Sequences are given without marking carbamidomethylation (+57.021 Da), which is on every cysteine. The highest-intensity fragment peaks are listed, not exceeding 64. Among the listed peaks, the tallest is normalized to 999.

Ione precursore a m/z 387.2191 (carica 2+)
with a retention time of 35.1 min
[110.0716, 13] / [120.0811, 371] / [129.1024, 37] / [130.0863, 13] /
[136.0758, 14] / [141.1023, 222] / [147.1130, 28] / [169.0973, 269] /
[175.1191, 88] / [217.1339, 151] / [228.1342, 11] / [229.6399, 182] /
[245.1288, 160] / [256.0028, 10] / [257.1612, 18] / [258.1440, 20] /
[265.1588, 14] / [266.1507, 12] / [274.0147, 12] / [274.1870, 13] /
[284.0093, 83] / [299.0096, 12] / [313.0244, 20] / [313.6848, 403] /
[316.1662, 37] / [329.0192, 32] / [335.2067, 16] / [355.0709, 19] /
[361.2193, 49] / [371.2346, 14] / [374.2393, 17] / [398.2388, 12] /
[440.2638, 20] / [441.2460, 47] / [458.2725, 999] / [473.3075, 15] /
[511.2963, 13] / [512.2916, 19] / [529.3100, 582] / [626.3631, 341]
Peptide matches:
* FPAPSVR: 99%
PTMs: none
Theoretical neutral mass: 772.4232 Da
Precursor error: +0.6 ppm
Bond coverage: 6 of 6
From protein: Cytoplasmic polyadenylation element-binding protein 1 (CPEB1, Q9BZB8)
Precursor neutral mass: 772.424 Da
Order not fixed by the main ion series: none
Peak labels: 458.2725 (y4) | 529.3100 (y5) | 313.6848 (y6 2+) | 120.0811 (immonium F) | 626.3631 (y6) | 169.0973 (int. PA) | 141.1023 (int. PA-CO) | 229.6399 (y4 2+) | 245.1288 (b2) | 217.1339 (a2) | 175.1191 (y1) | 361.2193 (y3) | 441.2460 (y4-NH3) | 316.1662 (b3) | 440.2638 (y4-H2O) | 257.1612 (y2-NH3) | 265.1588 (y5 2+) | 511.2963 (y5-H2O) | 274.1870 (y2) | 266.1507 (int. PAP)

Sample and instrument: Taxon: Homo sapiens. Proteins were digested with trypsin. The experiment used HCD for fragmentation.